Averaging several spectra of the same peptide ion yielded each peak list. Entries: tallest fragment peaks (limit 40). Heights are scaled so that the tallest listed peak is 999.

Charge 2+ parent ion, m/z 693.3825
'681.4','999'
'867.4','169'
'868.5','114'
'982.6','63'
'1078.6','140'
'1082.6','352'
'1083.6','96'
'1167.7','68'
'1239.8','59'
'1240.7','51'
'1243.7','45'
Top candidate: (itraq8)-TLADYLTER
How sure: confident
Molecular formula: C54[13C]7H100N15[15N]O20 | Monoisotopic mass: 1384.7505 Da | Bonds covered: 3 of 8 | From protein: Carbamoyl phosphate synthase small chain, chloroplastic (CARA, Q9LVW7) | Order not fixed by the main ion series: T1-L2, A3-D4, Y5-T7, E8-R9
Interpreted peaks: y5 (681.4), y7 (867.4), b7 (1082.6), b7 iso1 (1083.6)

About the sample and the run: Sample: Arabidopsis thaliana. Method used for fragmentation: CID. The fragment scans are low resolution (about ±0.5 m/z).